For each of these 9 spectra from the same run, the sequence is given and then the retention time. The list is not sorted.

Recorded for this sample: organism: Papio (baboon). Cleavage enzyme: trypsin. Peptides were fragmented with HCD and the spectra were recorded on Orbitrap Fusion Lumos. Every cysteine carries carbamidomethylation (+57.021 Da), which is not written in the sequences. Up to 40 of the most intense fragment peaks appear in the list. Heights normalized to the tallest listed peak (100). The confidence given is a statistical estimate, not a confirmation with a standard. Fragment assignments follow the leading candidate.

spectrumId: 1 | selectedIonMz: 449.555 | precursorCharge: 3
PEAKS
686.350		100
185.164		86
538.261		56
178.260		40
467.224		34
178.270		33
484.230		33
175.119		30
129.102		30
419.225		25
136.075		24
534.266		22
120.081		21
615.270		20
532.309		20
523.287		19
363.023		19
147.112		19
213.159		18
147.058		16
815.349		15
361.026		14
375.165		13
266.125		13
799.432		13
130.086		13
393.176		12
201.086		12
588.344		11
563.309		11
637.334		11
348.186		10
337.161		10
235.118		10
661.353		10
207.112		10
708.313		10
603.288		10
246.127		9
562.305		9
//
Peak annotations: [(147.112, "y1 +K"), (348.186, "y3 +SN"), (419.225, "y4 +A"), (532.309, "y5 +L"), (661.353, "y6 +E"), (266.125, "b2 +HQ"), (337.161, "b3 +A"), (484.230, "b4 +F"), (615.270, "b5 +M"), (815.349, "b7 +AE"), (129.102, "y1-H2O"), (130.086, "y1-NH3"), (120.081, "Imm-F")]
Putative IDs:
- HQAFMAELASNK [very strong, 99%]
Retention time: 35.4 min

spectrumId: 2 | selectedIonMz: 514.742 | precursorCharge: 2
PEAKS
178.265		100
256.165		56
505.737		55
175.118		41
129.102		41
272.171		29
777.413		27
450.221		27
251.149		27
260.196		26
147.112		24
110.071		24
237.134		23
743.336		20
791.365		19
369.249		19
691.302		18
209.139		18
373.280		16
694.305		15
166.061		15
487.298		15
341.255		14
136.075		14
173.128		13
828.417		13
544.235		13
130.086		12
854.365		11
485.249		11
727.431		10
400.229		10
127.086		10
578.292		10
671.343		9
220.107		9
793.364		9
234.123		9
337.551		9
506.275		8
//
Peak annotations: [(175.118, "y1 +R"), (485.249, "y3 +FY"), (743.336, "y5 +EE"), (450.221, "y6++ +R"), (544.235, "b4"), (691.302, "b5 +F"), (854.365, "b6 +Y"), (505.737, "precursor-H2O++"), (136.075, "Imm-Y")]
Putative IDs:
- EREEFYR [strong, 95%]
Retention time: 21.4 min

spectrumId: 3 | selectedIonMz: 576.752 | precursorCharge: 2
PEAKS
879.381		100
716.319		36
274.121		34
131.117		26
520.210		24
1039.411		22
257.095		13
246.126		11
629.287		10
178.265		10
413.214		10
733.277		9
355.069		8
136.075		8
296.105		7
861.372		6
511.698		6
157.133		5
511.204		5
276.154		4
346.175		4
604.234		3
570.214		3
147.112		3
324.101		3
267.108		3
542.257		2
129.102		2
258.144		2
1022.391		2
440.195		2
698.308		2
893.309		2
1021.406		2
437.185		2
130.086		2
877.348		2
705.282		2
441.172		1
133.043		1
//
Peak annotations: [(147.112, "y1 +K"), (276.154, "y2 +E"), (413.214, "y3 +H"), (542.257, "y4 +E"), (629.287, "y5 +S"), (716.319, "y6 +S"), (879.381, "y7 +Y"), (440.195, "y7++"), (1039.411, "y8 +C"), (520.210, "y8++"), (274.121, "b2 +LC"), (437.185, "b3 +Y"), (877.348, "b7"), (129.102, "y1-H2O"), (130.086, "y1-NH3"), (258.144, "y2-H2O"), (698.308, "y6-H2O"), (861.372, "y7-H2O"), (1021.406, "y8-H2O"), (1022.391, "y8-NH3"), (511.204, "y8-H2O++"), (511.698, "y8-NH3++"), (246.126, "a2"), (267.108, "int. EH"), (296.105, "int. CY-CO"), (324.101, "int. CY"), (441.172, "int. SSEH"), (133.043, "Imm-C(cam)"), (136.075, "Imm-Y")]
Putative IDs:
- LCYSSEHEK [very strong, 99%]
Retention time: 16.7 min

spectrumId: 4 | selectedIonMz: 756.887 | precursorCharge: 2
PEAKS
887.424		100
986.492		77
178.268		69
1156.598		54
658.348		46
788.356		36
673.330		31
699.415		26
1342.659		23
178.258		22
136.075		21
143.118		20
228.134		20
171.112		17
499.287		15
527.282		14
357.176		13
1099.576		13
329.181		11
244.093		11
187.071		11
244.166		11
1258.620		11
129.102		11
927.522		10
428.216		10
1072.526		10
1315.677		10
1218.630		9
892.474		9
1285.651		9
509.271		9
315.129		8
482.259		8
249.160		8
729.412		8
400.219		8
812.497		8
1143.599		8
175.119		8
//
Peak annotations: [(175.119, "y1 +R"), (673.330, "y5"), (788.356, "y6 +D"), (887.424, "y7 +V"), (986.492, "y8 +V"), (1099.576, "y9 +L"), (1156.598, "y10 +G"), (1285.651, "y11 +E"), (1342.659, "y12 +G"), (171.112, "b2 +VA"), (228.134, "b3 +G"), (357.176, "b4 +E"), (527.282, "b6 +GL"), (509.271, "b6-H2O"), (143.118, "a2"), (329.181, "a4"), (499.287, "a6"), (187.071, "int. GE"), (244.093, "int. GEG"), (315.129, "int. AGEG"), (136.075, "Imm-Y")]
Putative IDs:
- VAGEGLVVDYTFSR [very strong, 99%]
Retention time: 60.6 min

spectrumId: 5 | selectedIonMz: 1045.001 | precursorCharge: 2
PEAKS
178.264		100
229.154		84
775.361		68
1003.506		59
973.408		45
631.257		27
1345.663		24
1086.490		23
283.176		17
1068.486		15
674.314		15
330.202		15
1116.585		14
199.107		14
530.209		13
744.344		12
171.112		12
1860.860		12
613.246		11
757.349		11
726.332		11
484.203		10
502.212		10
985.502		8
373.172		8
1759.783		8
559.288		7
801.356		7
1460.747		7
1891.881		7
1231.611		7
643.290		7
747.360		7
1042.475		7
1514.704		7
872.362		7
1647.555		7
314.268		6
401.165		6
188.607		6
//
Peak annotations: [(229.154, "y2 +PL"), (330.202, "y3 +T"), (1003.506, "y9"), (1116.585, "y10 +I"), (1231.611, "y11 +D"), (1345.663, "y13 +GG"), (199.107, "b2 +TP"), (373.172, "b4 +SS"), (502.212, "b5 +E"), (631.257, "b6 +E"), (744.344, "b7 +L"), (801.356, "b8 +G"), (973.408, "b10 +GD"), (1086.490, "b11 +I"), (1759.783, "b17"), (1860.860, "b18 +T"), (985.502, "y9-H2O"), (484.203, "b5-H2O"), (613.246, "b6-H2O"), (726.332, "b7-H2O"), (1068.486, "b11-H2O"), (171.112, "a2"), (283.176, "int. PGK"), (401.165, "int. PSSE"), (530.209, "int. PSSEE"), (559.288, "int. PGKEF"), (643.290, "int. PSSEEL"), (674.314, "int. PGKEFD")]
Putative IDs:
- TPSSEELGGDIPGKEFDTPL [very strong, 99%]
Retention time: 64.9 min

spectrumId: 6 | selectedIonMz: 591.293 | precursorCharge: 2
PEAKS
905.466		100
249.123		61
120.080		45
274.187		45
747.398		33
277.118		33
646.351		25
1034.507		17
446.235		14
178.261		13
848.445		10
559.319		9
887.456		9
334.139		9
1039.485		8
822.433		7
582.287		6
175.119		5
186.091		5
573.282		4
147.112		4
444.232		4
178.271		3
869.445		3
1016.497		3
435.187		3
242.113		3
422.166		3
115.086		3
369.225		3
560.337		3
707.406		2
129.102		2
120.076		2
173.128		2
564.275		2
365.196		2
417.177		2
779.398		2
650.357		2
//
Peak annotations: [(175.119, "y1 +R"), (274.187, "y2 +V"), (446.235, "y4 +GD"), (559.319, "y5 +L"), (646.351, "y6 +S"), (747.398, "y7 +T"), (848.445, "y8 +T"), (905.466, "y9 +G"), (1034.507, "y10 +E"), (277.118, "b2 +FE"), (334.139, "b3 +G"), (435.187, "b4 +T"), (365.196, "y7-H2O++"), (887.456, "y9-H2O"), (444.232, "y9-H2O++"), (1016.497, "y10-H2O"), (417.177, "b4-H2O"), (249.123, "a2"), (582.287, "precursor-H2O++"), (120.080, "Imm-F")]
Putative IDs:
- FEGTTSLGDVR [very strong, 99%]
Likely co-fragmented peptide: AAGCDFTNVVK (2+, m/z 591.28): y1 147.112, y5 560.337, y6 707.406, y7 822.433, y9 1039.485
Retention time: 38.6 min

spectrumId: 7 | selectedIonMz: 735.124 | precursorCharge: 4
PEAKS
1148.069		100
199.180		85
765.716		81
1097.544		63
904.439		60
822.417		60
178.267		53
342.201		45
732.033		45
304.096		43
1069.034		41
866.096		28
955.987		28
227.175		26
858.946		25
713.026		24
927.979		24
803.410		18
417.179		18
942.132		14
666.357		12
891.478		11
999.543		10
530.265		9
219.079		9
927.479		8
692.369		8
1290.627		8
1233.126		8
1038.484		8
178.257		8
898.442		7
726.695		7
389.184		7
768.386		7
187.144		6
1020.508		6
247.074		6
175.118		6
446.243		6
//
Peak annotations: [(175.118, "y1 +R"), (692.369, "y6"), (858.946, "y15++"), (927.479, "y16++ +H"), (955.987, "y17++ +G"), (1020.508, "y18++ +E"), (1069.034, "y19++ +P"), (713.026, "y19+++"), (1097.544, "y20++ +G"), (732.033, "y20+++"), (1148.069, "y21++ +T"), (765.716, "y21+++"), (803.410, "y22+++ +I"), (1233.126, "y23++ +G"), (822.417, "y23+++"), (866.096, "y24+++ +M"), (904.439, "y25+++ +D"), (942.132, "y26+++ +L"), (227.175, "b2 +IL"), (342.201, "b3 +D"), (530.265, "b5 +MG"), (199.180, "a2"), (219.079, "int. DM-CO"), (247.074, "int. DM"), (304.096, "int. DMG"), (417.179, "int. LDMG")]
Putative IDs:
- ILDMGITGPEGHALSRPEELEAEAVFR [very strong, 99%]
Retention time: 66.8 min

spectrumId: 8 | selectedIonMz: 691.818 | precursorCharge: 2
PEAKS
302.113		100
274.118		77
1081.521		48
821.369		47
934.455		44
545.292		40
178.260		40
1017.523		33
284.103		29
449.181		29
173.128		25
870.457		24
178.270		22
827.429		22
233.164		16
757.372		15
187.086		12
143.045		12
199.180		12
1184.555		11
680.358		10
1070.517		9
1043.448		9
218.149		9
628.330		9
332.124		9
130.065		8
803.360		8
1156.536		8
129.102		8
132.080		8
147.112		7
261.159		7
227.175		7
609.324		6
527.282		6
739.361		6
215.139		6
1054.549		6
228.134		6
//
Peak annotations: [(147.112, "y1 +K"), (218.149, "y2 +A"), (545.292, "y5 +PTE"), (821.369, "y7 +EM[Oxidation]"), (934.455, "y8 +I"), (1081.521, "y9 +F"), (302.113, "b2 +DW"), (449.181, "b3 +F"), (129.102, "y1-H2O"), (527.282, "y5-H2O"), (628.330, "y6-CH4SO"), (757.372, "y7-CH4SO"), (803.360, "y7-H2O"), (870.457, "y8-CH4SO"), (1017.523, "y9-CH4SO"), (284.103, "b2-H2O"), (274.118, "a2"), (233.164, "int. FI-CO"), (261.159, "int. FI")]
Putative IDs:
- DWFIEM[Oxidation]PTEAK [very strong, 99%]
Retention time: 60.6 min

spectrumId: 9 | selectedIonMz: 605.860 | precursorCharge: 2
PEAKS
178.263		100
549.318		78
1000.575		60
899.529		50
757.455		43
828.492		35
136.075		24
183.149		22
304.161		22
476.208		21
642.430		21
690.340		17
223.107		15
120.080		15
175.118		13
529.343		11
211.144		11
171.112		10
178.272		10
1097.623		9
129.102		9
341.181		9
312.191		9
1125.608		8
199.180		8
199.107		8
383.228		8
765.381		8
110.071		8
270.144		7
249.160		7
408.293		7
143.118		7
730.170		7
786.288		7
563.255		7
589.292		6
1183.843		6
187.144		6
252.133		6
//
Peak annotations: [(175.118, "y1 +R"), (529.343, "y4 +LQI"), (642.430, "y5 +L"), (757.455, "y6 +D"), (828.492, "y7 +A"), (899.529, "y8 +A"), (1000.575, "y9 +T"), (1097.623, "y10 +P"), (549.318, "y10++"), (211.144, "b2 +LP"), (312.191, "b3 +T"), (383.228, "b4 +A"), (183.149, "a2"), (171.112, "int. PT-CO"), (199.107, "int. PT"), (252.133, "int. PTA-H2O"), (270.144, "int. PTA"), (341.181, "int. PTAA")]
Putative IDs:
- LPTAADLLQIR [very strong, 99%]
Retention time: 67.6 min